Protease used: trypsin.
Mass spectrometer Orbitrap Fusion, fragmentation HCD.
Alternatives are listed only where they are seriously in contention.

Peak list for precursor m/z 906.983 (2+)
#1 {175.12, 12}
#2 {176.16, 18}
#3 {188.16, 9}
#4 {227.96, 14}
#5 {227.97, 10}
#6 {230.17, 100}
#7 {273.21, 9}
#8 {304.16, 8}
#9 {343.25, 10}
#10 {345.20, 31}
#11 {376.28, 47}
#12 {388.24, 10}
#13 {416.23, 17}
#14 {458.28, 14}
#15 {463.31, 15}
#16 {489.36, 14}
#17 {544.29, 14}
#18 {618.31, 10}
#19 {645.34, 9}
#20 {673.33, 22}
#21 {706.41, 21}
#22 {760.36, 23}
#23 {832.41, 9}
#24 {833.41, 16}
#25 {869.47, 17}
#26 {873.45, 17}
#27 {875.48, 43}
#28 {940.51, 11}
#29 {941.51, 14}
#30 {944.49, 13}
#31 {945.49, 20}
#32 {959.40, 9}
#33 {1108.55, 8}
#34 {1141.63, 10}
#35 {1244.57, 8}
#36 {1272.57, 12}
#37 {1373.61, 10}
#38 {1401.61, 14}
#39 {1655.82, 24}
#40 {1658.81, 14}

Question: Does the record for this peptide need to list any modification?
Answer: Yes. What should be reported: a TMT 6/10/11-plex tag on the N-terminus, carbamidomethylation on C10 and a TMT 6/10/11-plex tag on K12.

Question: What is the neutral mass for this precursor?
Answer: Evaluating 2 × (m/z − 1.00728) gives 1811.951 Da.

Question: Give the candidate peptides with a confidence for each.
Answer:
* [+229.1629]-DAQESLAYGC[+57.0215]IK[+229.1629], 99%

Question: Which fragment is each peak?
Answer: 376.28 [y1], 489.36 [y2], 706.41 [y4], 869.47 [y5], 940.51 [y6], 345.20 [b1], 416.23 [b2], 544.29 [b3], 673.33 [b4], 760.36 [b5], 873.45 [b6], 944.49 [b7], 388.24 [a2], 645.34 [a4], 230.17 [tag ion]

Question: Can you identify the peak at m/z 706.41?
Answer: Identity of m/z 706.41: y4 - the last 4 residues (GCIK), charge 1+.